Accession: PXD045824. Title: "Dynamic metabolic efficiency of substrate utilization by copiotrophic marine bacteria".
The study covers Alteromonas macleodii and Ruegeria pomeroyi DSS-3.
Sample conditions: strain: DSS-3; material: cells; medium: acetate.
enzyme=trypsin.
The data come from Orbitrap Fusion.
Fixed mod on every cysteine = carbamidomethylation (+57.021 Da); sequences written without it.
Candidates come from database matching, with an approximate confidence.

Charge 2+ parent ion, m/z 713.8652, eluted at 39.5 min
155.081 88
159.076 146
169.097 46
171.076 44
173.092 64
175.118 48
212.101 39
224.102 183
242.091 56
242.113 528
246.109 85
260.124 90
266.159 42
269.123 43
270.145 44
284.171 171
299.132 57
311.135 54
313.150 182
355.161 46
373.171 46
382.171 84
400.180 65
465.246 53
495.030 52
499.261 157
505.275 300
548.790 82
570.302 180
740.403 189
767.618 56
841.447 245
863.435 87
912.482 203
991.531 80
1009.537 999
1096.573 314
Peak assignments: 284.17 = y2; 499.26 = y4; 570.30 = y5; 740.40 = y7; 841.45 = y8; 912.48 = y9; 1009.54 = y10; 505.28 = y10²⁺; 1096.57 = y11; 548.79 = y11²⁺; 173.09 = b2; 260.12 = b3; 266.16 = y2-H2O; 991.53 = y10-H2O; 155.08 = b2-H2O; 242.11 = b3-H2O; 313.15 = b4-H2O; 400.18 = b5-H2O; 159.08 = int. SA; 169.10 = int. PA; 246.11 = int. SAS; 270.15 = int. PAT
Best match: ATSASPATGLASQHK
P(correct): 99%
Mods: none | Formula: C59H99N19O22 | Backbone bonds with an ion: 10 of 14 | Protein match: 2-oxoglutarate dehydrogenase E1 component (sucA, Q5LXC7) | Position in protein: 955-969 | Order taken from the database: A1-T2, G9-L10, S12-Q13, H14-K15